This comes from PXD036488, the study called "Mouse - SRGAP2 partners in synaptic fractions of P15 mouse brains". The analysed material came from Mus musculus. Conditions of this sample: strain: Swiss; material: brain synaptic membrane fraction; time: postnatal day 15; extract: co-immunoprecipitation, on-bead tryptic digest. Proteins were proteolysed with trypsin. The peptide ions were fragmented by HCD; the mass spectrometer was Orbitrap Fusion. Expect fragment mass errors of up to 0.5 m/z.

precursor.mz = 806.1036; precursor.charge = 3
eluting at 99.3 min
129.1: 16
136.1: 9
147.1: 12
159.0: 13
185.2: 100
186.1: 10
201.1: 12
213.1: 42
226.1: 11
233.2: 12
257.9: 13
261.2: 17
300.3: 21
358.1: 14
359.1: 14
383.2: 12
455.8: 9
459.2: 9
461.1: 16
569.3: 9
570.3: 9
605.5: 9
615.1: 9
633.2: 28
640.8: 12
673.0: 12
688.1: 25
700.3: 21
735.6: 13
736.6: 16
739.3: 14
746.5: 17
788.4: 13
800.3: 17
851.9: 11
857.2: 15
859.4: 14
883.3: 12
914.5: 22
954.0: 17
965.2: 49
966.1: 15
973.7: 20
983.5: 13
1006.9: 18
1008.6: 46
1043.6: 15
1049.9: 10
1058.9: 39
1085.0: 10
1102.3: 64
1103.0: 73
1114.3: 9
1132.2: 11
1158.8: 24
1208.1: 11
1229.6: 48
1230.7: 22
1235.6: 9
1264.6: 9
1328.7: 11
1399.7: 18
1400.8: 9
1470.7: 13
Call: VLSTSTDLEAAVADALLLGDARSK, confident
Calculated monoisotopic mass: 2415.2857 Da
Precursor mass error: +1.4 ppm
Matched intensity: 58%
Bonds covered: 16 of 23
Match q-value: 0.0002
Measured neutral mass: 2415.289 Da
Residues whose order the peaks leave open: V1-L2, L8-E9, A13-D14, A15-L16, G19-D20, A21-S23
Fragment assignments:
m/z 129.1: y(1)-H2O
m/z 147.1: y(1)
m/z 185.2: a(2)
m/z 213.1: b(2)
m/z 300.3: b(3)
m/z 383.2: b(4)-H2O
m/z 461.1: y(4)
m/z 633.2: y(6)
m/z 673.0: y(20)+++
m/z 700.3: y(14)++
m/z 735.6: y(22)+++ or y(15)++
m/z 746.5: y(7)
m/z 857.2: y(17)++
m/z 859.4: y(8)
m/z 914.5: y(18)++
m/z 965.2: y(19)++
m/z 1008.6: y(20)++
m/z 1043.6: y(10)
m/z 1058.9: y(21)++
m/z 1103.0: y(22)++
m/z 1158.8: y(11) or y(23)++
m/z 1229.6: y(12)
m/z 1230.7: y(12) M+1
m/z 1328.7: y(13)
m/z 1399.7: y(14)
m/z 1400.8: y(14) M+1
m/z 1470.7: y(15)